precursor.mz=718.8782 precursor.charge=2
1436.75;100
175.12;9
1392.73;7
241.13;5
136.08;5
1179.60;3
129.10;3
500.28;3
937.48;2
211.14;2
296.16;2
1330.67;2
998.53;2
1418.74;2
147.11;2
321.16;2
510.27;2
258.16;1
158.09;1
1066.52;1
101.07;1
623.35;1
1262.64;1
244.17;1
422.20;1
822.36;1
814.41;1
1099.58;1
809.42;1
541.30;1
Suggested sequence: TRLEQE(cam)IATYR
Conf.: 90%
Calculated mass: 1435.7419 Da
Observed mass: 1435.742 Da
Residues whose order the peaks leave open: T1-R2
Fragment matches: 101.07 (Imm-Q) | 136.08 (Imm-Y) | 158.09 (y1-NH3) | 175.12 (y1) | 241.13 (b2-NH3) | 258.16 (b2) | 321.16 (y2-NH3) | 422.20 (y3-NH3) | 500.28 (b4) | 510.27 (y4) | 623.35 (y5) | 809.42 (y6) | 814.41 (b6) | 937.48 (y7) | 998.53 (b8) | 1066.52 (y8) | 1099.58 (b9) | 1179.60 (y9) | 1262.64 (b10) | 1436.75 (parent)

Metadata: The sample material stems from Mus musculus. Proteolytic enzyme: trypsin. MS used: Q Exactive HF. Processing: isotope clusters collapsed and converted to charge 1; other peaks left as measured.